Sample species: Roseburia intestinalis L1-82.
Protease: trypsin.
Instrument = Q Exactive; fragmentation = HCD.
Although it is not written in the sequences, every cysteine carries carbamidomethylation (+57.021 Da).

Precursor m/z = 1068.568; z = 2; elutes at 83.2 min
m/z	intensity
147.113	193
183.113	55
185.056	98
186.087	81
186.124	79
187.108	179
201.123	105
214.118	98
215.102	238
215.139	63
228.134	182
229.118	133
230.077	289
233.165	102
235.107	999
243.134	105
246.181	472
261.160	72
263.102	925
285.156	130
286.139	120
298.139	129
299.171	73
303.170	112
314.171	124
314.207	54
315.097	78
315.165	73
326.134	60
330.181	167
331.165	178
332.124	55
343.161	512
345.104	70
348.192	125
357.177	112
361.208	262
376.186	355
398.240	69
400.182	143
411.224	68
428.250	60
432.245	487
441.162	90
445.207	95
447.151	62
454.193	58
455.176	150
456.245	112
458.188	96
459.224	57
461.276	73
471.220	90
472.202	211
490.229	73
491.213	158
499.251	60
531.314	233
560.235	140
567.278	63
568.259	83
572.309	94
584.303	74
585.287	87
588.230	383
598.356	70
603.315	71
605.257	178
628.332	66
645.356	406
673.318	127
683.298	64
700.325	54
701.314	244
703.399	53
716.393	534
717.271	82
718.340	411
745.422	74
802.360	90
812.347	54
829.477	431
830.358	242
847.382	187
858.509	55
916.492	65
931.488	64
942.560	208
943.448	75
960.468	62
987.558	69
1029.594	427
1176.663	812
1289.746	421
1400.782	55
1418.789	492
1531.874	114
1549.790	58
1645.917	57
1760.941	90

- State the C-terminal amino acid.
  Lysine, symbol K.

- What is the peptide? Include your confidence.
  DFIDNLEIFSLLANVADVK (firm)

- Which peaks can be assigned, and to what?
  - y1, 147.113
- int(SL-H2O), 183.113
- int(AN), 186.087
- int(NV-CO), 186.124
- int(DV-CO), 187.108
- int(SL), 201.123
- int(NV), 214.118
- int(DV), 215.102
- int(LE-CO), 215.139
- int(NL), 228.134
- int(ID), 229.118
- int(DN), 230.077
- int(FI-CO), 233.165
- a2, 235.107
- int(LE), 243.134
- y2, 246.181
- int(FI), 261.160
- b2, 263.102
- int(ANV), 285.156
- int(VAD), 286.139
- int(LAN), 299.171
- int(SLL), 314.207
- int(IDN), 343.161
- a3, 348.192
- int(NLE), 357.177
- y3, 361.208
- b3, 376.186
- int(LANV), 398.240
- int(NVAD), 400.182
- y4, 432.245
- int(IDNL), 456.245
- int(IFSL), 461.276
- int(DNLE), 472.202
- int(FIDN), 490.229
- b4, 491.213
- y5, 531.314
- b5-NH3, 588.230
- b5, 605.257
- y6-NH3, 628.332
- y6, 645.356
- b6-H2O, 700.325
- b6-NH3, 701.314
- y7, 716.393
- b6, 718.340
- y8, 829.477
- b7-NH3, 830.358
- b7, 847.382
- y9, 942.560
- b8-NH3, 943.448
- b8, 960.468
- y10, 1029.594
- y11, 1176.663
- y12, 1289.746
- y13-H2O, 1400.782
- y13, 1418.789
- y14, 1531.874
- y15, 1645.917
- y16, 1760.941

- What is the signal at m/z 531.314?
  The m/z 531.314 peak is y5, meaning the last 5 residues (VADVK), charge 1+.

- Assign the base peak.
  The m/z 235.107 peak is a2, meaning the first 2 residues (DF), charge 1+, minus CO.